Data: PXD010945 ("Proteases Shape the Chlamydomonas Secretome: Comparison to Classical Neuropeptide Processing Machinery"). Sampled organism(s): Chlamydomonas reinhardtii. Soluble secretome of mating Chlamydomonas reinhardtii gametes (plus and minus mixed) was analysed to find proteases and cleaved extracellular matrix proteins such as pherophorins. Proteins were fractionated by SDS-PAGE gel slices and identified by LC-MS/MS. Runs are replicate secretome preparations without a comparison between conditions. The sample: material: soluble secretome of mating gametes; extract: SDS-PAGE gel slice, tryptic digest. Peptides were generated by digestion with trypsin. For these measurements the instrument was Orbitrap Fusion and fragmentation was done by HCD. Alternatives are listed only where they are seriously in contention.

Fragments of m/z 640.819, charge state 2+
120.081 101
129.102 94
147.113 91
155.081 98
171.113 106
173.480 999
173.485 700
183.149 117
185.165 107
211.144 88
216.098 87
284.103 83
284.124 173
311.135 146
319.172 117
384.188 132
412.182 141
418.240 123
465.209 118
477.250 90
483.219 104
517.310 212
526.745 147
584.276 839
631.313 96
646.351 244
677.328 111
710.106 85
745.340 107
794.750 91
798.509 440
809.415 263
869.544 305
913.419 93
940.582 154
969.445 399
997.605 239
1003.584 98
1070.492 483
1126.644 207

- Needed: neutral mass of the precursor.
  The calculation (m/z − 1.00728) × 2 returns 1279.623 Da.

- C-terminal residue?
  The residue is arginine (R).

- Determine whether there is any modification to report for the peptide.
  Yes, list carbamidomethylation on C4.

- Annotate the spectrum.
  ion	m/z
a2	183.15
b2	211.14
y3	319.17
y4	418.24
y5	517.31
y9-H2O++	526.75
y10++	584.28
y6	646.35
y7	809.42
y8	969.45
y9	1070.49

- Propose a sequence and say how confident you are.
  LPTC[+57.0215]YEVVSGR (near certain, 99%)
Probable co-eluting peptide: GPEGAAPQTVLIK, charge 2, m/z 640.86; its peaks: y1 147.11, b2 155.08, b3 284.12, b5 412.18, b6 483.22, y7 798.51, y8 869.54, y9 940.58, y10 997.61, y11 1126.64